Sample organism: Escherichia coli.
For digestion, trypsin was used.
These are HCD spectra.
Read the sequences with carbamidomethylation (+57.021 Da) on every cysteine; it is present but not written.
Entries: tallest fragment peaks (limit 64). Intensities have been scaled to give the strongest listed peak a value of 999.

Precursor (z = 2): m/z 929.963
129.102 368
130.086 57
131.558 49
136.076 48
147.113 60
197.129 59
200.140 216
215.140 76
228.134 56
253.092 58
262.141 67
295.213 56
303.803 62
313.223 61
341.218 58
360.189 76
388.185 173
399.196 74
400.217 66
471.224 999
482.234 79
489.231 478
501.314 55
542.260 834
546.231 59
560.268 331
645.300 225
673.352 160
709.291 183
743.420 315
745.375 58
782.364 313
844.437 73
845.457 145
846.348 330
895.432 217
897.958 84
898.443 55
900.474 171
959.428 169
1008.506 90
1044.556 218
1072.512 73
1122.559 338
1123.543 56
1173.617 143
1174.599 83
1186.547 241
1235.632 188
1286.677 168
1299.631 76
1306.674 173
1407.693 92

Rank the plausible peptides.
[Gln->pyro-Glu]-QYITALNIIHYM[Oxidation]HDK
P(correct): 0.99

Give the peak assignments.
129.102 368 y1-H2O
130.086 57 y1-NH3
131.558 49 ?
136.076 48 Y immonium
147.113 60 y1
197.129 59 IT-H2O internal
200.140 216 LN-CO internal
215.140 76 IT internal
228.134 56 LN internal
253.092 58 HD internal
262.141 67 y2
295.213 56 ?
303.803 62 ?
313.223 61 ?
341.218 58 LNI internal
360.189 76 a3
388.185 173 b3
399.196 74 y3
400.217 66 TALN internal
471.224 999 b4-H2O
482.234 79 y4-CH4SO
489.231 478 b4
501.314 55 ?
542.260 834 b5-H2O
546.231 59 y4
560.268 331 b5
645.300 225 ?
673.352 160 b6
709.291 183 y5
743.420 315 ?
745.375 58 ?
782.364 313 ?
844.437 73 ?
845.457 145 ?
846.348 330 y6
895.432 217 y7-CH4SO
897.958 84 p-CH4SO++
898.443 55 ?
900.474 171 b8
959.428 169 y7
1008.506 90 ?
1044.556 218 ?
1072.512 73 y8
1122.559 338 y9-CH4SO
1123.543 56 ?
1173.617 143 ?
1174.599 83 ?
1186.547 241 y9
1235.632 188 ?
1286.677 168 ?
1299.631 76 y10
1306.674 173 y11-CH4SO
1407.693 92 ?

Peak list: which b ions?
b3, b4, b5, b6 and b8.

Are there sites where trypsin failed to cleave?
No missed cleavages.

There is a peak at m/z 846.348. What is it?
m/z 846.348, ion y6, the last 6 residues (HYMHDK), charge 1+.